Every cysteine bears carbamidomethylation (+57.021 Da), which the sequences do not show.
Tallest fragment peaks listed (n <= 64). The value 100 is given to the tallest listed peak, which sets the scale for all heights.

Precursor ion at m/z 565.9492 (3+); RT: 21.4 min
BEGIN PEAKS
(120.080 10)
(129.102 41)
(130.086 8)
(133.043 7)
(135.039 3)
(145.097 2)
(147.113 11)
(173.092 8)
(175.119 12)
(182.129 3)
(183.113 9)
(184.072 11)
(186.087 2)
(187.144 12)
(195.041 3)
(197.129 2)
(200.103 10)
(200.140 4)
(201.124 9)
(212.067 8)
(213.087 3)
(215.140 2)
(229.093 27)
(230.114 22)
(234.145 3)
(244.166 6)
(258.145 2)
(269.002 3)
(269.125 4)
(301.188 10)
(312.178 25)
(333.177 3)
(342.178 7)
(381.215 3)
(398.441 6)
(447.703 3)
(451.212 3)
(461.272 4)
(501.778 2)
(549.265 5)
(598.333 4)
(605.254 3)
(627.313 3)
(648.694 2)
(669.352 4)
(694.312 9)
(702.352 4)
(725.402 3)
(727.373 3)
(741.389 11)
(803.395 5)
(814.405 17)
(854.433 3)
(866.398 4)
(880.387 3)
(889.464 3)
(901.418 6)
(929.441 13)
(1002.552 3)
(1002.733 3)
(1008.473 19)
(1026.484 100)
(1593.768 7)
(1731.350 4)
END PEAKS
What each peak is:
147.113 y1 +K
333.177 y3 +GE
461.272 y4 +K
598.333 y5 +H
727.373 y6 +E
814.405 y7 +S
929.441 y8 +N[Deamidated]
1026.484 y9 +P
627.313 y12++ +AGV
229.093 b2 +NN
342.178 b3 +I
129.102 y1-H2O
130.086 y1-NH3
258.145 y2-H2O
1008.473 y9-H2O
212.067 b2-NH3
145.097 internal-TA-CO
173.092 internal-TA
187.144 internal-IT-CO
197.129 internal-VP
213.087 internal-PN[Deamidated]
215.140 internal-IT
230.114 internal-TAG
694.312 internal-PN[Deamidated]SEHK
Proposed peptides:
  NNITAGVPN[Deamidated]SEHKGEK, 99%
Calculated monoisotopic mass: 1694.8224 Da | Precursor error: +2.0 ppm | Intensity explained: 60% | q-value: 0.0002

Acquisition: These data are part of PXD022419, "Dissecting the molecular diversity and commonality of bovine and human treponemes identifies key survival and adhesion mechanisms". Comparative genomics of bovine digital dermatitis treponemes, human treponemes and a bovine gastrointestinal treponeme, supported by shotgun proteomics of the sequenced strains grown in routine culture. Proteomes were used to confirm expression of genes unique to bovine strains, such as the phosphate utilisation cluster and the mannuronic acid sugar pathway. Conditions of this sample: organism: Treponema phagedenis; material: cell pellet. Peptides were produced with trypsin as the protease. Measurements were performed with Q Exactive as the instrument.